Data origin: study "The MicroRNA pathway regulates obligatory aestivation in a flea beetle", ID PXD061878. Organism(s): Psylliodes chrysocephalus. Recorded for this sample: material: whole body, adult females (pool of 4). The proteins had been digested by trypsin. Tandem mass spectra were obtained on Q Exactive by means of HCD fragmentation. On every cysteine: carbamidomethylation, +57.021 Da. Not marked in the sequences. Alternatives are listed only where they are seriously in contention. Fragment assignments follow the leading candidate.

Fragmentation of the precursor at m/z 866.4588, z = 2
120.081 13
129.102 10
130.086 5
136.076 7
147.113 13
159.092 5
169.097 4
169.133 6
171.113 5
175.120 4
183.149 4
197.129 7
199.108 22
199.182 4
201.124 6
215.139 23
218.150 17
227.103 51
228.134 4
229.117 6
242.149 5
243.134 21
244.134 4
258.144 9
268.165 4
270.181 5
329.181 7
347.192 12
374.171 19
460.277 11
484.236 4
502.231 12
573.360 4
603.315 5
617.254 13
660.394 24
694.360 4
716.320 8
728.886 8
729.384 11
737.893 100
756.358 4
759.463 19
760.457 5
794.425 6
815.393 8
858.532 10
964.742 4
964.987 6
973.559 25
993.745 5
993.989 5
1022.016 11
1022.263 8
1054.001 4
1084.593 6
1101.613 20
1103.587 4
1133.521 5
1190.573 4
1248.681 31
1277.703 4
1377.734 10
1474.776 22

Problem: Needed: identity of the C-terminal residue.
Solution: Lysine, written K.

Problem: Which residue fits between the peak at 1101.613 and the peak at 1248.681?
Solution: Gap 147.068: phenylalanine (F), residue mass 147.068.

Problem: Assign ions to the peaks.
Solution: 120.081 (F immonium) | 129.102 (y1-H2O) | 130.086 (y1-NH3) | 147.113 (y1) | 171.113 (internal-GL) | 199.108 (internal-PE-CO) | 201.124 (y2-NH3) | 215.139 (internal-LE-CO) | 218.150 (y2) | 227.103 (internal-PE) | 243.134 (internal-LE) | 258.144 (b3) | 268.165 (internal-GLP) | 329.181 (y3-H2O) | 347.192 (y3) | 374.171 (internal-PEF) | 460.277 (y4) | 484.236 (b5) | 502.231 (internal-PEFQ) | 573.360 (y5) | 617.254 (internal-PEFQD) | 660.394 (y6) | 716.320 (internal-PEFQDV) | 728.886 (y13-H2O^2+) | 729.384 (y13-NH3^2+) | 737.893 (y13^2+) | 759.463 (y7) | 858.532 (y8) | 973.559 (y9) | 1084.593 (y10-NH3) | 1101.613 (y10) | 1248.681 (y11) | 1377.734 (y12) | 1474.776 (y13)

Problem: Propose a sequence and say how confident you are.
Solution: {"SGLPEFQDVVSLLEAK": "almost certain"}

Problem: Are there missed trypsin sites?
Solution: The peptide contains none.

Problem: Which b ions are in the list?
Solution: b3 and b5.